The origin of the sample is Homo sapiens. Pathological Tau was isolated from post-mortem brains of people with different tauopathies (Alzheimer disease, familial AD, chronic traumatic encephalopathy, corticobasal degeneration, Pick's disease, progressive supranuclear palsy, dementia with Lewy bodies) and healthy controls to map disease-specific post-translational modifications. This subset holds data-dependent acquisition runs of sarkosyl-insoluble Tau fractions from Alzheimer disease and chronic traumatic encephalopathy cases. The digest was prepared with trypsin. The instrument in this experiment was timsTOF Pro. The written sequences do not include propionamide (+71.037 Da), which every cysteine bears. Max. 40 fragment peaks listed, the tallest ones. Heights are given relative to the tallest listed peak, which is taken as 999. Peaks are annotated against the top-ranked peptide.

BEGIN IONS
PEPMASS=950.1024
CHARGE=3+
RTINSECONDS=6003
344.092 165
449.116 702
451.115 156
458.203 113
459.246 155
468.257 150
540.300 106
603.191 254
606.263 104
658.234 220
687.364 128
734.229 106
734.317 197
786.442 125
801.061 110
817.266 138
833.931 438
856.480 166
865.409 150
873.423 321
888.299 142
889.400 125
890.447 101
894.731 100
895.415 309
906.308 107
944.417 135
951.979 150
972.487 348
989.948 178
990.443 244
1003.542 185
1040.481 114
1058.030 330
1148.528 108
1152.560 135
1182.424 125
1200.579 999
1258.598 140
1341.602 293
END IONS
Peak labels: 1200.579 -> y22^2 | 449.116 -> b3 | 833.931 -> y15^2 | 972.487 -> y8 | 1058.030 -> y19^2 | 873.423 -> y7 | 603.191 -> b5 | 459.246 -> y3 | 888.299 -> b8-18 | 817.266 -> b7-18 | 944.417 -> prec-17^3 | 687.364 -> y5 | 1182.424 -> b10 | 906.308 -> b8 | 734.229 -> b6
Best candidate: (+27.99)-MCDPGMTAFEPEALGNLVEGLDFHR (tentative, 40%)